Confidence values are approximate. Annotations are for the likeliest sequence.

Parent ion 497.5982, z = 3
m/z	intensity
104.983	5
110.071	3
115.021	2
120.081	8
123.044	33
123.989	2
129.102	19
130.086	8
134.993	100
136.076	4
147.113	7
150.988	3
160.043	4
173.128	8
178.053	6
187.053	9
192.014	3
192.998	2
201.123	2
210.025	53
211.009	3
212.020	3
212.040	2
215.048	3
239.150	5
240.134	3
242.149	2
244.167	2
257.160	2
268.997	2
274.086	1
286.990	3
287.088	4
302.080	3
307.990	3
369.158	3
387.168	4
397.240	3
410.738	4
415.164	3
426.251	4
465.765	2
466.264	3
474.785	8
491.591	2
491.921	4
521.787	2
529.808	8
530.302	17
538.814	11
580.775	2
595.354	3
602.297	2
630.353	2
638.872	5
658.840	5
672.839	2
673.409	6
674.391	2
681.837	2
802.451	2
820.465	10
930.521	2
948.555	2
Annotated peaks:
m/z 147.113: y1
m/z 244.167: y4 2+
m/z 820.465: y7
m/z 410.738: y7 2+
m/z 948.555: y8
m/z 474.785: y8 2+
m/z 538.814: y9 2+
m/z 595.354: y10 2+
m/z 397.240: y10 3+
m/z 638.872: y11 2+
m/z 426.251: y11 3+
m/z 674.391: y12 2+
m/z 215.048: b2
m/z 302.080: b3
m/z 415.164: b4
m/z 580.775: b10 2+
m/z 672.839: b12 2+
m/z 129.102: y1-H2O
m/z 130.086: y1-NH3
m/z 802.451: y7-H2O
m/z 529.808: y9-H2O 2+
m/z 530.302: y9-NH3 2+
m/z 630.353: y11-NH3 2+
m/z 187.053: a2
m/z 274.086: a3
m/z 387.168: a4
m/z 491.591: precursor-H2O 3+
m/z 491.921: precursor-NH3 3+
m/z 120.081: imm F
Top candidate: C[Pyro-carbamidomethyl]ASIQKFGERALK, good, 90%
Modifications: cyclised carbamidomethylation on C1 | Precursor error: +1.1 ppm | Explained intensity: 36% | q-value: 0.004 | Source protein: Albumin (ALB, P02769) | Residues: 223-235 | Organism: Bos taurus | Measured neutral mass: 1489.773 Da | Order taken from the database: F7-E9, A11-L12

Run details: Species in the dataset: Homo sapiens and Mus musculus. The sample was digested using trypsin. Spectra from Q Exactive.